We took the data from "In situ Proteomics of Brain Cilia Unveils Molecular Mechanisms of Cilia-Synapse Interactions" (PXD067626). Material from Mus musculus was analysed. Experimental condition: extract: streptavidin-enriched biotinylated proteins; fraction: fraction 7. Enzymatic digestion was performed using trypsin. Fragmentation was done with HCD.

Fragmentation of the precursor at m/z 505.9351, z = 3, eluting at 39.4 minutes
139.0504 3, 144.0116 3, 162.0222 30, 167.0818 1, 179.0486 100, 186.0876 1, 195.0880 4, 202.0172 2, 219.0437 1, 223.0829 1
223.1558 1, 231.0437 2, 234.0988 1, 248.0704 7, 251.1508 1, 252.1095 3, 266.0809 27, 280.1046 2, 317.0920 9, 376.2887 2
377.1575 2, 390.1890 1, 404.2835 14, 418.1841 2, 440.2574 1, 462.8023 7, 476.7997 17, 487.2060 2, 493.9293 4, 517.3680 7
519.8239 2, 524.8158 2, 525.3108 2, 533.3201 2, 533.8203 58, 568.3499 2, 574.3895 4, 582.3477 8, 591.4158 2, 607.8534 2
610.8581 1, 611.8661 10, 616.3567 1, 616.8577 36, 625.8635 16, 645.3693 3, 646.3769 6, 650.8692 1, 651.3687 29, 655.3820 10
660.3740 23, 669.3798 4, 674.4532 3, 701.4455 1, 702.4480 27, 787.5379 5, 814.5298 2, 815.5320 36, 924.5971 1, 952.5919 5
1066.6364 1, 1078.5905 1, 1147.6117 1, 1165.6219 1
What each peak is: 179.0486 (y(1) +C[+57.0215]) | 266.0809 (y(2) +S) | 404.2835 (b(1) +[+304.2071]-V) | 517.3680 (b(2) +L) | 574.3895 (b(3) +G) | 702.4480 (b(4) +Q) | 815.5320 (b(5) +L) | 952.5919 (b(6) +H) | 476.7997 (b(6)(2+)) | 1066.6364 (b(8) +GG) | 533.8203 (b(8)(2+)) | 582.3477 (b(9)(2+) +P) | 625.8635 (b(10)(2+) +S) | 669.3798 (b(11)(2+) +S) | 248.0704 (y(2)-H2O) | 524.8158 (b(8)-H2O(2+)) | 525.3108 (b(8)-NH3(2+)) | 616.8577 (b(10)-H2O(2+)) | 660.3740 (b(11)-H2O(2+)) | 376.2887 (a(1)) | 674.4532 (a(4)) | 787.5379 (a(5)) | 924.5971 (a(6)) | 186.0876 (int GQ) | 195.0880 (int HG) | 223.1558 (int LH-CO) | 251.1508 (int LH) | 252.1095 (int HGG)
Ranking:
#1 [+304.2071]-VLGQLHGGPSSC[+57.0215] (99%)
Modified residues: a TMTpro tag on the N-terminus and carbamidomethylation on C12; Monoisotopic mass: 1514.7836 Da; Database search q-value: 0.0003; Peptide ends: one end was not made by the enzyme; Order taken from the database: none